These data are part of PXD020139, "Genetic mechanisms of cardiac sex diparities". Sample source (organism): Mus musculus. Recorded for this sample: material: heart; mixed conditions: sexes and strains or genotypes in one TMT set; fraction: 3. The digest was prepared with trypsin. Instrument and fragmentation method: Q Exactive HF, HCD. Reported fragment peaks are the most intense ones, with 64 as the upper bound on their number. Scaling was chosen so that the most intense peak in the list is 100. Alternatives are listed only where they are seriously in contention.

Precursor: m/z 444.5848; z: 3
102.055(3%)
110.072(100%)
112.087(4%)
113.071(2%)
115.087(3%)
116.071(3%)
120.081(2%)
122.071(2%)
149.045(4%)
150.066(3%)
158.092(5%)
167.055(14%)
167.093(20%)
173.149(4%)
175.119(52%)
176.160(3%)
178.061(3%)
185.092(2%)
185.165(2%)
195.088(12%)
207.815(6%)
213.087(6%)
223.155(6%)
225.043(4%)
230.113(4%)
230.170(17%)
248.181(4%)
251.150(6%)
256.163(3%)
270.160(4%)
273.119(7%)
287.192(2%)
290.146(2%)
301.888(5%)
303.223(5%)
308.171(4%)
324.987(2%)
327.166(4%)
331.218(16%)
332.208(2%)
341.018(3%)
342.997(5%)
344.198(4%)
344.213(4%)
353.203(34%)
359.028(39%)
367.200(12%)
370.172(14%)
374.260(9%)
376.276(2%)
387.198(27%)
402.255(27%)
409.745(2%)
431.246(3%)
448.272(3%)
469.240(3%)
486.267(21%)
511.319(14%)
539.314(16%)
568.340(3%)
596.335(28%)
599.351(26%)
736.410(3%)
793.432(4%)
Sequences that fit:
#1 [+229.1629]-TAHGHLVPDR (near certain)
Modified residues: a TMT 6/10/11-plex tag on the N-terminus | Theoretical neutral mass: 1330.7309 Da | Mass error: +1.3 ppm | Matched intensity: 72% | Bond coverage: 9 of 9 | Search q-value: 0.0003 | Organism: Mus musculus | Precursor neutral mass: 1330.733 Da | Order not shown by the fragments: none
Fragment assignments:
110.072: H immonium
112.087: R-NH3 immonium
158.092: y1-NH3
167.093: internal-HG-CO
175.119: y1
185.092: internal-PD-CO
195.088: internal-HG
213.087: internal-PD
223.155: internal-HL-CO
230.170: intact tag
251.150: internal-HL
270.160: b3^2+
273.119: y2-NH3
290.146: y2
303.223: a1
308.171: internal-GHL
331.218: b1
367.200: b5^2+
370.172: y3-NH3
374.260: a2
387.198: y3
402.255: b2
469.240: y4-NH3
486.267: y4
511.319: a3
539.314: b3
568.340: a4
596.335: b4
599.351: y5
736.410: y6
793.432: y7